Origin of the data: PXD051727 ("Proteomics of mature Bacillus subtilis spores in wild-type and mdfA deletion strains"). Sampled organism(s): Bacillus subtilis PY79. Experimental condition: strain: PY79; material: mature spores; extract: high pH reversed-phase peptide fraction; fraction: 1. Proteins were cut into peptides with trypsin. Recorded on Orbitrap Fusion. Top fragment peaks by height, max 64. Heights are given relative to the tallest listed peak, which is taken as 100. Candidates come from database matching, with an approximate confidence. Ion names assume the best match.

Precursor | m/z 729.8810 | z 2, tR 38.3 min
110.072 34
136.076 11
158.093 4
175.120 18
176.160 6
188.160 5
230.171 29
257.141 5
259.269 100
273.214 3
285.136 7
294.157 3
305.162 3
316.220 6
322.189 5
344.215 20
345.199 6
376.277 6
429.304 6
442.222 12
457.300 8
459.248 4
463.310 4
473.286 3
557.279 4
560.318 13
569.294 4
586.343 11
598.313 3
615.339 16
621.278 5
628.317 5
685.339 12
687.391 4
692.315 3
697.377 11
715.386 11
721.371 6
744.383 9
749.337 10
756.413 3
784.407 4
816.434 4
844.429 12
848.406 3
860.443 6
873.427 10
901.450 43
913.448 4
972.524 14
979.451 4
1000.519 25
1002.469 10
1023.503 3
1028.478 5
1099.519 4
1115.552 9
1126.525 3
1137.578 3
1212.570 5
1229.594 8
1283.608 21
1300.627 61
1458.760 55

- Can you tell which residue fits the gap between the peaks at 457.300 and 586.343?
  Taking the difference yields 129.043, in agreement with glutamate (E), residue mass 129.043.

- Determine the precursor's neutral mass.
  Multiplying (m/z − 1.00728) by 2 gives a neutral mass of 1457.747 Da.

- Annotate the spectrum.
  y1+ +R 175.12, y2+ +F 322.19, y3+ +H 459.25, y5+ +GV 615.34, y6+ +E 744.38, y7+ +E 873.43, y8+ +E 1002.47, y9+ +I 1115.55, b1+ +[TMT6plex]-N 344.22, b2+ +I 457.30, b3+ +E 586.34, b4+ +E 715.39, b5+ +E 844.43, b6+ +G 901.45, b7+ +V 1000.52, b8+ +H 1137.58, b8++ 569.29, y1-NH3+ 158.09, y2-NH3+ 305.16, y3-NH3+ 442.22, y5-NH3+ 598.31, b4-H2O+ 697.38, a1+ 316.22, a2+ 429.30, a4+ 687.39, a5+ 816.43, a7+ 972.52, precursor-NH3++ 721.37, precursor+ 1458.76, HF-CO internal 257.14, HF internal 285.14, GVH internal 294.16, imm(H) 110.07, whole tag 230.17

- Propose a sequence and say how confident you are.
  [TMT6plex]-NIEEEGVHFR
Match probability: 99%

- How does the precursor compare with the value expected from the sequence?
  Calculated m/z 729.8806 implies an error of +0.6 ppm.

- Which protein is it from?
  Queuine tRNA-ribosyltransferase (tgt, O32053), residues 110 to 119.

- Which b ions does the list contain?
  b1, b2, b3, b4, b5, b6, b7 and b8.